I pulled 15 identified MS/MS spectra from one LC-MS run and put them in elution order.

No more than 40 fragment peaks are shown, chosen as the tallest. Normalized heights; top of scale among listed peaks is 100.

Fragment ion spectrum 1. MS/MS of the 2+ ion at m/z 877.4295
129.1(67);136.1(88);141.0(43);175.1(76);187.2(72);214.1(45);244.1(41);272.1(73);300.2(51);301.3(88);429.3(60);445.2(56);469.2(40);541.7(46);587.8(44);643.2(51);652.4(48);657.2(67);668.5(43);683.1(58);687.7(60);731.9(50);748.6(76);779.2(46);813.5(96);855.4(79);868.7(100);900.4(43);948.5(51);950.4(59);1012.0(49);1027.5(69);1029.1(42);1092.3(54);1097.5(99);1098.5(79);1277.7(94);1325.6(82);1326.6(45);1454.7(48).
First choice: IWEEVNQATNRPEAP (90%)
Calculated mass: 1752.8431 Da
Matched intensity: 37%
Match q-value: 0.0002
Matched peaks: 187.2 -> y2; 272.1 -> a2; 300.2 -> b2; 429.3 -> b3; 657.2 -> b5; 683.1 -> y6; 855.4 -> y8; 868.7 -> prec-H2O^2; 1097.5 -> y10; 1098.5 -> y10 iso1; 1325.6 -> y12; 1326.6 -> y12 iso1; 1454.7 -> y13

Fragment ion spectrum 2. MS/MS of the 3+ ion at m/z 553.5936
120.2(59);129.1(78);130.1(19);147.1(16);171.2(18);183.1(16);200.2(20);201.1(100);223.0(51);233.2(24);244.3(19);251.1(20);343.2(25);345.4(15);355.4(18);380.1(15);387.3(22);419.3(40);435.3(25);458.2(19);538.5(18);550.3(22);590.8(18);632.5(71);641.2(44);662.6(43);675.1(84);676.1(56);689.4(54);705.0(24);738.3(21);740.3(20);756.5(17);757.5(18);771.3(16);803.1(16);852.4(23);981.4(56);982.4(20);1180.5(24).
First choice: FCEVAKENGMDIFR (99%)
Calculated mass: 1657.7592 Da
Matched intensity: 31%
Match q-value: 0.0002
Matched peaks: 120.2 -> imm F; 223.0 -> a2; 251.1 -> b2; 380.1 -> b3; 435.3 -> y3; 550.3 -> y4; 590.8 -> y10^2; 705.0 -> y12^2; 738.3 -> y6; 756.5 -> y13^2; 852.4 -> y7; 981.4 -> y8; 982.4 -> y8 iso1; 1180.5 -> y10

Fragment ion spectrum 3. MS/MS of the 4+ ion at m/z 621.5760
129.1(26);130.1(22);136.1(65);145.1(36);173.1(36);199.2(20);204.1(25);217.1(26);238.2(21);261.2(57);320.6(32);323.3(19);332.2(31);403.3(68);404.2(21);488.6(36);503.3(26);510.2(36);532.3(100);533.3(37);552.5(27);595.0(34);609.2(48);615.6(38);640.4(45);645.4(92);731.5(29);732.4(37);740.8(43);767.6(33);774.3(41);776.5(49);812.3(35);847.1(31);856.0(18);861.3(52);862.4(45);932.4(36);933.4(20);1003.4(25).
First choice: TAEAHPKLPGTIYTAASEIEAAGGK (99%)
Calculated mass: 2482.2704 Da
Matched intensity: 67%
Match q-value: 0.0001
Matched peaks: 129.1 -> y1-H2O; 136.1 -> imm Y; 145.1 -> a2; 173.1 -> b2; 204.1 -> y2; 261.2 -> y3; 323.3 -> y7^2; 332.2 -> y4; 403.3 -> y5; 404.2 -> y5 iso1; 510.2 -> b5; 532.3 -> y6; 533.3 -> y6 iso1; 552.5 -> b11^2; 609.2 -> b12^2; 645.4 -> y7; 740.8 -> b14^2; 774.3 -> y8; 776.5 -> b15^2; 812.3 -> b16^2; 861.3 -> y9; 932.4 -> y10; 933.4 -> y10 iso1; 1003.4 -> y11

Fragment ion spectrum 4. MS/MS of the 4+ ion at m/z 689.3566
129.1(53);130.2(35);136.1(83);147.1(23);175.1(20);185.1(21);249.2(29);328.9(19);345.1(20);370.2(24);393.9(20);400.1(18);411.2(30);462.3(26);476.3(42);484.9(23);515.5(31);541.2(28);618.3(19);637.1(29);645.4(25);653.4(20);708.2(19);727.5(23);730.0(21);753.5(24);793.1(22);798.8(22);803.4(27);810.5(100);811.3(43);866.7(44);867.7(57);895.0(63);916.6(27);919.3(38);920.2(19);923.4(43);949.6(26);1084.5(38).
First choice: M(+15.99)TLKSPEYPDGRDIIVIGNDITYK (90%)
Calculated mass: 2753.3946 Da
Matched intensity: 51%
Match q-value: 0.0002
Matched peaks: 129.1 -> y1-H2O; 136.1 -> imm Y; 147.1 -> y1; 249.2 -> b2; 411.2 -> y3; 462.3 -> y8^2 or a4; 618.3 -> b11^2; 753.5 -> y6; 798.8 -> y21^3; 803.4 -> b7; 810.5 -> y7; 811.3 -> y7 iso1; 866.7 -> b15^2; 895.0 -> y16^2; 916.6 -> b16^2; 923.4 -> y8

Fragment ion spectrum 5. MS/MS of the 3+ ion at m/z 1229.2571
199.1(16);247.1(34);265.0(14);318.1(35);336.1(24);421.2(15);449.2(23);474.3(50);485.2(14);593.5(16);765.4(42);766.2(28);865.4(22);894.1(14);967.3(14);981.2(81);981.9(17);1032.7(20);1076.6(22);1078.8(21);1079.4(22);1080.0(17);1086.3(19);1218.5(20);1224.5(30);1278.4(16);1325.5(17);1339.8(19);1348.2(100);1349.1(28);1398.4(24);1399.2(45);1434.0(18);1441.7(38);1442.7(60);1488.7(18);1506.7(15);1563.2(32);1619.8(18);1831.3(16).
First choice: YTALLNQSTPYNYPVPVRDDGNMPDVPGHPTEK (90%)
Calculated mass: 3684.7519 Da
Matched intensity: 43%
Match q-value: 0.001
Matched peaks: 247.1 -> b2-H2O; 265.0 -> b2; 318.1 -> b3-H2O; 336.1 -> b3; 421.2 -> a4; 449.2 -> b4; 474.3 -> y4; 765.4 -> y7; 981.2 -> y18^2; 1076.6 -> y10; 1079.4 -> y20^2; 1080.0 -> y29^3; 1398.4 -> y25^2; 1441.7 -> y26^2; 1563.2 -> y28^2

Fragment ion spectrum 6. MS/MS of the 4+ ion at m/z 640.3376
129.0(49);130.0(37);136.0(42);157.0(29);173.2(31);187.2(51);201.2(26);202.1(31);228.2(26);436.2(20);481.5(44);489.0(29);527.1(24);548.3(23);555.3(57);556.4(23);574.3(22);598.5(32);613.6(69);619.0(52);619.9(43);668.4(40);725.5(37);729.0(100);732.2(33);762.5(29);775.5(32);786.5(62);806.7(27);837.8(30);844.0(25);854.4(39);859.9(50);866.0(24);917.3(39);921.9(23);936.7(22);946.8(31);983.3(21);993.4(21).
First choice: RVVEALGEELFM(+15.99)EAHKEILNSK (90%)
Calculated mass: 2557.3210 Da
Matched intensity: 30%
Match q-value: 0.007
Matched peaks: 129.0 -> a1 or y1-H2O; 228.2 -> a2; 555.3 -> b5; 556.4 -> b5 iso1; 574.3 -> y5; 668.4 -> b6; 725.5 -> b7; 732.2 -> y12^2; 844.0 -> y14-H2O^2; 854.4 -> b8; 917.3 -> y15^2; 983.3 -> b9; 993.4 -> b17^2 or y17-H2O^2

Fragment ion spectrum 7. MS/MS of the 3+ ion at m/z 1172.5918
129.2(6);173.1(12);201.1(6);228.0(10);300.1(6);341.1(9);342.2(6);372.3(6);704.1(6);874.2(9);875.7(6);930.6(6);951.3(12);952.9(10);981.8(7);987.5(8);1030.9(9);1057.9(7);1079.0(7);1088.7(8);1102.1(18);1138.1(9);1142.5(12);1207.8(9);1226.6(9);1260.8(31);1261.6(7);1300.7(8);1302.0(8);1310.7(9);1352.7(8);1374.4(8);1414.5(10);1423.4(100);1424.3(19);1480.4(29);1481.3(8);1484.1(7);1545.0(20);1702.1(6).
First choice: SLVQENPEVAMDSIVHMTQHISPTQRAEIVR (90%)
Calculated mass: 3514.7661 Da
Matched intensity: 57%
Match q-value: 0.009
Matched peaks: 173.1 -> a2; 201.1 -> b2; 300.1 -> b3; 372.3 -> y6^2; 704.1 -> y12^2; 874.2 -> y23^3; 952.9 -> y16^2; 987.5 -> y26^3; 1102.1 -> y19^2; 1260.8 -> y22^2; 1310.7 -> y23^2; 1414.5 -> y25-H2O^2 or y25-NH3^2; 1423.4 -> y25^2; 1480.4 -> y26^2; 1545.0 -> y27^2

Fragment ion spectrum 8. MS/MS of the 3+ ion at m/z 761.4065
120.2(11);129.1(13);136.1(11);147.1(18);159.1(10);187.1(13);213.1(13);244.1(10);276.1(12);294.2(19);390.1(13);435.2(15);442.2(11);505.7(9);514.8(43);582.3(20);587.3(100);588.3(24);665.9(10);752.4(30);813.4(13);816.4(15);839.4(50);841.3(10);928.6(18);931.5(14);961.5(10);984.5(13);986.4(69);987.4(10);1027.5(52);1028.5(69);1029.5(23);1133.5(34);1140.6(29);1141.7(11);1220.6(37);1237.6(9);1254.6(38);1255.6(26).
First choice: VSLERLDVDLNPDTQPPVFK (99%)
Calculated mass: 2281.1954 Da
Matched intensity: 69%
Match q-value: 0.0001
Matched peaks: 120.2 -> imm F; 129.1 -> y1-H2O; 147.1 -> y1; 159.1 -> a2; 187.1 -> b2; 276.1 -> y2-H2O; 294.2 -> y2; 514.8 -> y9^2 or b9^2; 587.3 -> y5; 588.3 -> y5 iso1; 813.4 -> b7; 816.4 -> y7; 839.4 -> b15-H2O^2; 931.5 -> y8; 986.4 -> b18-H2O^2 or b18-NH3^2; 1027.5 -> b9; 1028.5 -> y9; 1029.5 -> y9 iso1; 1140.6 -> b10; 1141.7 -> b10 iso1; 1237.6 -> y11-H2O or b11-NH3; 1254.6 -> b11

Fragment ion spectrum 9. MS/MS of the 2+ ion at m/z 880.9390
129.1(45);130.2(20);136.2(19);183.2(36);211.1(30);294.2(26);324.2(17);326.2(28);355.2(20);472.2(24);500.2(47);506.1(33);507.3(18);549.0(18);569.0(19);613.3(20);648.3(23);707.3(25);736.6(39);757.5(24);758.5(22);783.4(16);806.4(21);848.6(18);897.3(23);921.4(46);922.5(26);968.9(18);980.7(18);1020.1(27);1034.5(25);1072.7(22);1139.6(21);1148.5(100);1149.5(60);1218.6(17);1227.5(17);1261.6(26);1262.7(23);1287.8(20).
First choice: SSDPLINLDVSNPDFK (99%)
Calculated mass: 1759.8628 Da
Matched intensity: 53%
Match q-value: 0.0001
Matched peaks: 129.1 -> y1-H2O; 294.2 -> y2; 472.2 -> a5; 500.2 -> b5; 506.1 -> y4; 613.3 -> b6; 707.3 -> y6; 736.6 -> y13^2; 806.4 -> y7; 921.4 -> y8; 922.5 -> y8 iso1; 1034.5 -> y9; 1148.5 -> y10; 1149.5 -> y10 iso1; 1261.6 -> y11; 1262.7 -> y11 iso1

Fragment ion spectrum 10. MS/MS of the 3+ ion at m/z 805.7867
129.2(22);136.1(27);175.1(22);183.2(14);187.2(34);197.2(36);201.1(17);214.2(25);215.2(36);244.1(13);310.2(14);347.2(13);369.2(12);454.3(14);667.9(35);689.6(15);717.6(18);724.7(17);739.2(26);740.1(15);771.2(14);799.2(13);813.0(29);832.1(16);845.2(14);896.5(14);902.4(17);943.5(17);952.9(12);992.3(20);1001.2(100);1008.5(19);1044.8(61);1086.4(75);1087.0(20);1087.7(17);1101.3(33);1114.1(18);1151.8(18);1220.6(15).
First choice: ITISPLQDLTLYNPERTITVK (99%)
Calculated mass: 2414.3421 Da
Matched intensity: 55%
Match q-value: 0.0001
Matched peaks: 129.2 -> y1-H2O; 136.1 -> imm Y; 187.2 -> a2; 197.2 -> b2-H2O; 215.2 -> b2; 310.2 -> b3-H2O; 347.2 -> y3; 667.9 -> y11^2 or y17^3; 717.6 -> y6; 832.1 -> y14^2; 943.5 -> y8; 952.9 -> y16^2; 992.3 -> y17-H2O^2; 1001.2 -> y17^2; 1044.8 -> y18^2; 1101.3 -> y19^2; 1151.8 -> y20^2; 1220.6 -> y10

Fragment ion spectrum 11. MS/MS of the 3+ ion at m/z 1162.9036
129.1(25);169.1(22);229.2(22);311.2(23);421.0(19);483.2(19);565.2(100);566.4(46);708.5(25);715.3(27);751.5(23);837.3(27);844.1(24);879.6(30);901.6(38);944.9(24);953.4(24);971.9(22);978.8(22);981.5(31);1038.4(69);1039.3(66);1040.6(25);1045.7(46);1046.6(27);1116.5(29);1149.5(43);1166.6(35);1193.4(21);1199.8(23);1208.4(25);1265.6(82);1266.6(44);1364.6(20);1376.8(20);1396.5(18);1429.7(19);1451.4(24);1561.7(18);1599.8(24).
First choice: ISQPAADKYAALADLDNMFSVVQGGSSGQPSSFK (90%)
Calculated mass: 3485.6773 Da
Matched intensity: 57%
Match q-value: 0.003
Matched peaks: 129.1 -> y1-H2O; 311.2 -> b3-H2O; 565.2 -> y5; 566.4 -> y5 iso1; 708.5 -> b14^2; 837.3 -> y8; 879.6 -> b17^2; 944.9 -> b18^2; 981.5 -> y10; 1038.4 -> y11; 1045.7 -> b10; 1046.6 -> b10 iso1; 1116.5 -> b11; 1149.5 -> y12-NH3; 1166.6 -> y12; 1265.6 -> y13; 1266.6 -> y13 iso1; 1364.6 -> y14

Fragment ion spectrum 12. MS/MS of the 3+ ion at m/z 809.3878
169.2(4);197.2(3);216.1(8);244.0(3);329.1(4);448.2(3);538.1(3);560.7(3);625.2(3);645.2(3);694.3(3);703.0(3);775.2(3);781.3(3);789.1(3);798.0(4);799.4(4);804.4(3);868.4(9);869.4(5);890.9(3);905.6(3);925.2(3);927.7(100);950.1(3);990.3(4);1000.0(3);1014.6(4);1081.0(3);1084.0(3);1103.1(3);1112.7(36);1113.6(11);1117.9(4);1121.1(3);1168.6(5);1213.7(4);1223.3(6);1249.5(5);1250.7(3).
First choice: SQLFDALDDDEPVLSSGVFM(+15.99)PK (90%)
Calculated mass: 2425.1359 Da
Matched intensity: 19%
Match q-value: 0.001
Matched peaks: 216.1 -> b2; 244.0 -> y2; 329.1 -> b3; 448.2 -> a4; 538.1 -> y4; 625.2 -> b11^2; 694.3 -> y6; 775.2 -> b7; 781.3 -> y7; 868.4 -> y8; 869.4 -> y8 iso1; 1249.5 -> b11; 1250.7 -> b11 iso1

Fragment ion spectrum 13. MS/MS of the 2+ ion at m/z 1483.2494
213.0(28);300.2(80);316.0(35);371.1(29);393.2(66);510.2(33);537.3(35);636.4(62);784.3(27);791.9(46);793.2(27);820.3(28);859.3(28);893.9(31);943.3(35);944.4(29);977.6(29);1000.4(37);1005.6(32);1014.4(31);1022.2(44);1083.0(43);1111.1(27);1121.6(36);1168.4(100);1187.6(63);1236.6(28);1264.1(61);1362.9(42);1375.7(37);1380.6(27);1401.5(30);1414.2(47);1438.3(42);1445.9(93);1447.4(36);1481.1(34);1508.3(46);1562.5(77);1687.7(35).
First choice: AEVLNPLVNSIQLEGSNSSTYIQDAFR (90%)
Calculated mass: 2964.4829 Da
Matched intensity: 24%
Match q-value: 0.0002
Matched peaks: 300.2 -> b3; 393.2 -> y3; 636.4 -> y5; 1187.6 -> y10; 1445.9 -> y13; 1687.7 -> y15

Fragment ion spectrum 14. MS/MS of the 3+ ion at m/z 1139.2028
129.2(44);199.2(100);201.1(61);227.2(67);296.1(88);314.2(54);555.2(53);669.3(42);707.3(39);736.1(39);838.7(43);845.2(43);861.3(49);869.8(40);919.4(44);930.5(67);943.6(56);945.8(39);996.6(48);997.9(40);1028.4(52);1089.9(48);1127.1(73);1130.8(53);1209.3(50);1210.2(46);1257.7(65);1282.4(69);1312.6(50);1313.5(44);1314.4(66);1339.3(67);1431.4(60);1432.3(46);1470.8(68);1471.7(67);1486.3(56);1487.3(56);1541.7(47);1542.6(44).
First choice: LISLQNADGSWNLDAEFASAFDMSEEGLKEK (90%)
Calculated mass: 3414.5926 Da
Matched intensity: 38%
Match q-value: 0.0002
Matched peaks: 129.2 -> y1-H2O; 199.2 -> a2; 227.2 -> b2; 314.2 -> b3; 669.3 -> b6; 845.2 -> y15^2; 919.4 -> y8; 1209.3 -> y21^2; 1312.6 -> y11; 1313.5 -> y11 iso1; 1431.4 -> y26^2; 1470.8 -> y13; 1471.7 -> y13 iso1; 1541.7 -> y14; 1542.6 -> y14 iso1

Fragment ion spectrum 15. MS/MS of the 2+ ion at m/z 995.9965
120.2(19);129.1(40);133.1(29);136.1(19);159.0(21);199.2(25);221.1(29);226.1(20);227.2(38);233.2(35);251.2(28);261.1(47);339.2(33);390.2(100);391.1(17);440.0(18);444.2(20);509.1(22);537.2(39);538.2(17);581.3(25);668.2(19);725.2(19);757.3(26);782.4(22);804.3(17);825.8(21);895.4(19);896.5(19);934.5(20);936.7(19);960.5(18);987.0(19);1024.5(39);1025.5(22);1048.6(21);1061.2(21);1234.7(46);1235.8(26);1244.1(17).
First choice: TGGVEPQLLEPIPYEFMA (90%)
Calculated mass: 1989.9758 Da
Matched intensity: 31%
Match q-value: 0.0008
Matched peaks: 120.2 -> imm F; 136.1 -> imm Y; 159.0 -> b2; 221.1 -> y2; 444.2 -> b5; 757.3 -> y6; 782.4 -> b8; 895.4 -> b9; 987.0 -> prec-H2O^2; 1024.5 -> b10; 1025.5 -> b10 iso1; 1234.7 -> b12; 1235.8 -> b12 iso1

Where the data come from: Species of origin: Xenopus laevis. Recorded for this sample: material: egg extract; extract: biotinylated H3.3 N-terminal tail peptide pull-down, streptavidin beads. Digestion of the proteins employed trypsin. Fragmentation was carried out by HCD, with Orbitrap Fusion as the instrument. The fragment scans are low resolution (about ±0.5 m/z).